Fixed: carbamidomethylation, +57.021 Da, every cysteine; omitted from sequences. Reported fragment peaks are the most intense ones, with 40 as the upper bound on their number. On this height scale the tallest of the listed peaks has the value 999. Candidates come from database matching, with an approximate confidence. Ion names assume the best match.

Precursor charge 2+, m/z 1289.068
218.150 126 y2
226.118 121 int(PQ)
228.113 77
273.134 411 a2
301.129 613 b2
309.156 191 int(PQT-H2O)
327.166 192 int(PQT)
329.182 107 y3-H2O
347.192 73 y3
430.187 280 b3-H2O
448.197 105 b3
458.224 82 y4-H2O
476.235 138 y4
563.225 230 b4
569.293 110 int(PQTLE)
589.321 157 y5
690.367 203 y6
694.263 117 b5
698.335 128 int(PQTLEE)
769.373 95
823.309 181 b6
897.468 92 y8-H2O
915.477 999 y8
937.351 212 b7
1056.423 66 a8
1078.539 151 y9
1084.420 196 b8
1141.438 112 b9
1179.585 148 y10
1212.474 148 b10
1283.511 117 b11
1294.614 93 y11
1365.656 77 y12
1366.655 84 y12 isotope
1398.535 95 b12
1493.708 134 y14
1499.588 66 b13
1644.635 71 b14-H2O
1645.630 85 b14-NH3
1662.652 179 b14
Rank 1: HYFDMENFGAADTYPQTLEEAK 0.99
Calculated mass: 2576.1166 Da | Cleavages seen: 18 of 21 | Neutral mass: 2576.121 Da | Order not fixed by the main ion series: H1-Y2, P15-Q16, A21-K22

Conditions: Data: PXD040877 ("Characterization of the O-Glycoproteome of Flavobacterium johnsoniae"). Biological source: Flavobacterium johnsoniae UW101. Sample details: strain: UW101; extract: SDS-PAGE gel bands, trypsin digest. Enzyme: trypsin. Acquired on Orbitrap Fusion Lumos.